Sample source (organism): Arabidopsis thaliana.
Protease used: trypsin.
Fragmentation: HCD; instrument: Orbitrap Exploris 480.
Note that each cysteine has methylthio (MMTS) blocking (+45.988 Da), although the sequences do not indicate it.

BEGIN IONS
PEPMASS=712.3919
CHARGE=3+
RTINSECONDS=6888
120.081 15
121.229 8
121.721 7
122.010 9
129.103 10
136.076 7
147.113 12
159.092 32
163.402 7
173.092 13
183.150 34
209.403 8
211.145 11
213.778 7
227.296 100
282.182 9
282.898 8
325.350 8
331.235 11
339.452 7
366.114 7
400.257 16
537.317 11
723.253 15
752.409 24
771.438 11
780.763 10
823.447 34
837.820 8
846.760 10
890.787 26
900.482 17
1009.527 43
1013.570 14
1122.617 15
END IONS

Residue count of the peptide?
Residue count: 20.

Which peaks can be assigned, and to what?
120.08 F immonium
129.10 y_1-18
147.11 y_1
159.09 W immonium
173.09 int(TA)
183.15 a_2
211.15 b_2
282.18 b_3
400.26 y_4
537.32 y_5
752.41 y_7
771.44 b_8
823.45 y_8
900.48 b_9
1009.53 y_9
1013.57 b_10
1122.62 y_10

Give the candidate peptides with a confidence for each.
- PLAFGTALELLWASQHPGVK: very high

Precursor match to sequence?
By calculation the m/z is 712.3931, which means an error of -1.7 ppm.

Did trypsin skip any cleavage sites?
Missed cleavages: none.